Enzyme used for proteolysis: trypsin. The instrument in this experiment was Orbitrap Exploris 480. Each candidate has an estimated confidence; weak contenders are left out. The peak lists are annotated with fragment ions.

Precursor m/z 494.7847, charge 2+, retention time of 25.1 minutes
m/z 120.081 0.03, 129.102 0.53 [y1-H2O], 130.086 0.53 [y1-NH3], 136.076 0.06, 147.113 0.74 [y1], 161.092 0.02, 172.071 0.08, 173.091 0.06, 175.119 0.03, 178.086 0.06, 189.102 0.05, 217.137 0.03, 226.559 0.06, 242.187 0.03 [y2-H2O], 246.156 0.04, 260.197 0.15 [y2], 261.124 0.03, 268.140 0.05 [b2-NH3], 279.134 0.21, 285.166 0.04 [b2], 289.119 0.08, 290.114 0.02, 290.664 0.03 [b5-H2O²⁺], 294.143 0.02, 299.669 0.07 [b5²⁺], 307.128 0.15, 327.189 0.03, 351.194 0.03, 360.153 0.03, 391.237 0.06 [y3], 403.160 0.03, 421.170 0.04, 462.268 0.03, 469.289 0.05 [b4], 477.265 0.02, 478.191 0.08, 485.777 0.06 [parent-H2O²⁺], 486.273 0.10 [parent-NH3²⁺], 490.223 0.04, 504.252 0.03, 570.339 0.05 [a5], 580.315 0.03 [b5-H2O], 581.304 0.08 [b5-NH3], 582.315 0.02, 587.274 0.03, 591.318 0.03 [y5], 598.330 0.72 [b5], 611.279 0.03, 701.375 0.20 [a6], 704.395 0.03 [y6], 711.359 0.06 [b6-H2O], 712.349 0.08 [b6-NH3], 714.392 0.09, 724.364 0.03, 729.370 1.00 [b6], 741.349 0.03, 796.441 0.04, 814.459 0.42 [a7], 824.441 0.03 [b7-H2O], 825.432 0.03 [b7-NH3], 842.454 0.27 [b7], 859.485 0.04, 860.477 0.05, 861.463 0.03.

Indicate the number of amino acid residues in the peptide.
8 amino acid residues.

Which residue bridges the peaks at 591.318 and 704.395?
gap=113.077; residue=leucine or isoleucine (L/I); residue mass=113.084

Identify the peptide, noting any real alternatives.
QRIAEMIK
Est. probability: 99%
Alternative assignments: n/a

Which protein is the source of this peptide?
ABC-type dipeptide transport system, periplasmic component (Ferpe_2007, H9UEW1), residues 454 to 461; it is shared, with other genes numbering 1.

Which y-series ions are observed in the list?
y1, y2, y3, y5 and y6.

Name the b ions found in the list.
b2, b4, b5, b6 and b7.